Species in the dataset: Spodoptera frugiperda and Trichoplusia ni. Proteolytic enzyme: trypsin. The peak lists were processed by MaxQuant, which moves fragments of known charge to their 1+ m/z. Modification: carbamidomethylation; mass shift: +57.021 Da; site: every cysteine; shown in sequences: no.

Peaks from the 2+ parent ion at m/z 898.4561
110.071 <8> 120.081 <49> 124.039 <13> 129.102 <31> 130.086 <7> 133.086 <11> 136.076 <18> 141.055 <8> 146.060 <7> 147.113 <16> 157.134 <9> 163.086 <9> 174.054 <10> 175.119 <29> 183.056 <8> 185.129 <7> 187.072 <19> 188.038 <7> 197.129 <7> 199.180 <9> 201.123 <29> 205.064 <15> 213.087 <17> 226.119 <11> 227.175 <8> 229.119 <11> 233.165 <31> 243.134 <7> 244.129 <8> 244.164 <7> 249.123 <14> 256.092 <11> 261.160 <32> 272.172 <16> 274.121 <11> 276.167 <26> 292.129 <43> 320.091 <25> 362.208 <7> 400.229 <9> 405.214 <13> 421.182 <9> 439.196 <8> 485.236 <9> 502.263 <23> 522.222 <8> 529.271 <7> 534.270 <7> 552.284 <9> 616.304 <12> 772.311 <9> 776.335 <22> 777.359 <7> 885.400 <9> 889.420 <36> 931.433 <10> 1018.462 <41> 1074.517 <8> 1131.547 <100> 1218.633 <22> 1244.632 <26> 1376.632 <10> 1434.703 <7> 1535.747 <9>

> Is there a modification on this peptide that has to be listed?
Yes, record oxidation to kynurenine on W4.

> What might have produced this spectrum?
1. IFTW[Trp->Kynurenin]ILELCNPETR, 90%

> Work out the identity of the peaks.
  120.08 immonium F
  175.12 y_1
  199.18 int IL-CO
  227.18 int IL
  233.17 a_2
  243.13 int LE
  249.12 int FT
  261.16 b_2
  274.12 int LC
  276.17 y_2
  292.13 int TW[Trp->Kynurenin]
  362.21 b_3
  405.21 y_3
  439.20 int FTW[Trp->Kynurenin]
  485.24 y_4-NH3
  502.26 y_4
  534.27 b_4-H2O
  552.28 b_4
  616.30 y_5
  776.34 y_6
  889.42 y_7
  1018.46 y_8
  1131.55 y_9
  1244.63 y_10
  1434.70 y_11
  1535.75 y_12

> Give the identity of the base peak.
mz=1131.547; ion=y_9; description=the last 9 residues (LELCNPETR), charge 1+

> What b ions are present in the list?
b2, b3 and b4.

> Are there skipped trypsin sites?
No missed sites.

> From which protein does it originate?
CCR4-NOT transcription complex subunit 9 (LOC118277824, A0A2H1WMZ9, Spodoptera frugiperda), residues 22 to 35; the same sequence is also encoded elsewhere (other genes: 1).